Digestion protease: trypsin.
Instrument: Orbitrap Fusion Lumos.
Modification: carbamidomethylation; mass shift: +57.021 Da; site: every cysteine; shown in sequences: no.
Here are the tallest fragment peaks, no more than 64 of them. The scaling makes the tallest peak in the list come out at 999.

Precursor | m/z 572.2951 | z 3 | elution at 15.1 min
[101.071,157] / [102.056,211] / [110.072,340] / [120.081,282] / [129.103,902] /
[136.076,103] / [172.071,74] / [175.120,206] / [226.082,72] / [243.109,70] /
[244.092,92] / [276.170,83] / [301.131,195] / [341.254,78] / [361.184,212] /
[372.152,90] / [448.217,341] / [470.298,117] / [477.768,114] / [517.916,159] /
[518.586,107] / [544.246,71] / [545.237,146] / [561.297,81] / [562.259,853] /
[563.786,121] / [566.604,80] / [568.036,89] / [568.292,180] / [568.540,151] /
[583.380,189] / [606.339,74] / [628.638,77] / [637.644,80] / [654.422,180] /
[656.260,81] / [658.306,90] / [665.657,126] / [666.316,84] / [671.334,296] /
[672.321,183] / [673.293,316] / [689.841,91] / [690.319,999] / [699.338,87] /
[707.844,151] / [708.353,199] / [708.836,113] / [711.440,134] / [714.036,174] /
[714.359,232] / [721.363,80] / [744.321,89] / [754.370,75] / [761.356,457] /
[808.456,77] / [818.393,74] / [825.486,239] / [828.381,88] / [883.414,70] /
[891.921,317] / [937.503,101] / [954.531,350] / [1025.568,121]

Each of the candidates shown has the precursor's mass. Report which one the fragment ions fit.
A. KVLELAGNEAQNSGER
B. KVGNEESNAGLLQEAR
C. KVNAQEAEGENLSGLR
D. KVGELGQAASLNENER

(A)
Counting the matched b and y ions gives 15 for A, 1 for B, 1 for C and 1 for D.

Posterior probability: 99%
Peak labels:
690.319  y6
562.259  y5
761.356  y7
954.531  b9
448.217  y4
673.293  y6-NH3
825.486  b8
361.184  y3
102.056  E immonium
175.120  y1
583.380  b5
654.422  b6
101.071  Q immonium
545.237  y5-NH3
711.440  b7
1025.568  b10
470.298  b4
477.768  b9++
937.503  b9-NH3
244.092  internal NE
372.152  internal AGNE
744.321  y7-NH3
341.254  b3
808.456  b8-NH3
172.071  internal GN
226.082  internal NE-H2O
544.246  y5-H2O
243.109  internal QN